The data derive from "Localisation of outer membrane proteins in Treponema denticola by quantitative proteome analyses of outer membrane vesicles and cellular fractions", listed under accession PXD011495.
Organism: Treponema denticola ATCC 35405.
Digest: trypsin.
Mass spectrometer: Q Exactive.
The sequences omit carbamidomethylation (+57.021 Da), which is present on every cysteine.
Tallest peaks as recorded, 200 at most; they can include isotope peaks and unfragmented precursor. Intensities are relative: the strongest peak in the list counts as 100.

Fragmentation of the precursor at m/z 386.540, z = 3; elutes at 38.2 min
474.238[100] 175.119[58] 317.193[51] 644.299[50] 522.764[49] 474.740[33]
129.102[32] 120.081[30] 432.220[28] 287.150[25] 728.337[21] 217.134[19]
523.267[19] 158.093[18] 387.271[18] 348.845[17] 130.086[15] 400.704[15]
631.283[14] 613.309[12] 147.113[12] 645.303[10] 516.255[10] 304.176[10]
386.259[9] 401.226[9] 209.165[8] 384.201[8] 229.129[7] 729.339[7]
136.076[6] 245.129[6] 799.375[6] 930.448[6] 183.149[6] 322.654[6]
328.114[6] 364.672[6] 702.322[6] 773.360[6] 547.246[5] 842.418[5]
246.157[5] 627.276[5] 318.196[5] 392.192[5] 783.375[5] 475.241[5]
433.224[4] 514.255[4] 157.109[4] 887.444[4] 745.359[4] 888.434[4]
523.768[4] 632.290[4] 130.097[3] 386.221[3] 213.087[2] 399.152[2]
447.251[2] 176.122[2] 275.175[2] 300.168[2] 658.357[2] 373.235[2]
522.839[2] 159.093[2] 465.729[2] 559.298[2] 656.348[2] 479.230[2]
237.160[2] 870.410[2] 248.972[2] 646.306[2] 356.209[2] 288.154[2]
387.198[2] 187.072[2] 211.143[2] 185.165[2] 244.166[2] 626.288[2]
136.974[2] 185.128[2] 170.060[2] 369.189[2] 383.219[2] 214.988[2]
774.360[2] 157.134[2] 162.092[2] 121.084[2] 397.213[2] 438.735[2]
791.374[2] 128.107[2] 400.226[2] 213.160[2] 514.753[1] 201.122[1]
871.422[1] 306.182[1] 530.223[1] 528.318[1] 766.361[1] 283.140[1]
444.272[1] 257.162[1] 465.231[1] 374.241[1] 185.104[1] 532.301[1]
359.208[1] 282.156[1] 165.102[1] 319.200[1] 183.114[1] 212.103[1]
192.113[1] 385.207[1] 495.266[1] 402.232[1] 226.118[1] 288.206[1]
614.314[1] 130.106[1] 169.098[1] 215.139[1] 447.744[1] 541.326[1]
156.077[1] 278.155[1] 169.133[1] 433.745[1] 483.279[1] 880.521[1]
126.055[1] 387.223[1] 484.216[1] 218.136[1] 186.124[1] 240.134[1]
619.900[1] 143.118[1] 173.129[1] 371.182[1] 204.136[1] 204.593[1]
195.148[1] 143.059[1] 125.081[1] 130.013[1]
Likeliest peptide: LPFRPDDAAR (99%)
PTMs: none | Chemical formula: C51H80N16O15 | Calculated monoisotopic mass: 1156.5989 Da | Observed mass: 1156.598 Da | Order not fixed by the main ion series: none
Identified fragments:
175.119 → y1
246.157 → y2
317.193 → y3
432.220 → y4
547.246 → y5
644.299 → y6
322.654 → y6++
400.704 → y7++
474.238 → y8++
522.764 → y9++
348.845 → y9+++
211.143 → b2
157.109 → y1-H2O
158.093 → y1-NH3
229.129 → y2-NH3
300.168 → y3-NH3
530.223 → y5-NH3
626.288 → y6-H2O
627.276 → y6-NH3
783.375 → y7-NH3
392.192 → y7-NH3++
930.448 → y8-NH3
465.231 → y8-H2O++
465.729 → y8-NH3++
514.255 → y9-NH3++
183.149 → a2
187.072 → internal-DA
213.087 → internal-PD
217.134 → internal-PF-CO
245.129 → internal-PF
304.176 → internal-FR
328.114 → internal-PDD
369.189 → internal-RPD
399.152 → internal-PDDA
484.216 → internal-RPDD
516.255 → internal-FRPD
613.309 → internal-PFRPD
728.337 → internal-PFRPDD
120.081 → imm(F)
121.084 → imm(F) isotope
176.122 → y1 isotope
218.136 → internal-PF-CO isotope
318.196 → y3 isotope
319.200 → y3 2nd isotope
433.224 → y4 isotope
474.740 → y8++ isotope
475.241 → y8++ 2nd isotope
514.753 → y9-NH3++ isotope
523.267 → y9++ isotope
523.768 → y9++ 2nd isotope
614.314 → internal-PFRPD isotope
645.303 → y6 isotope
646.306 → y6 2nd isotope
729.339 → internal-PFRPDD isotope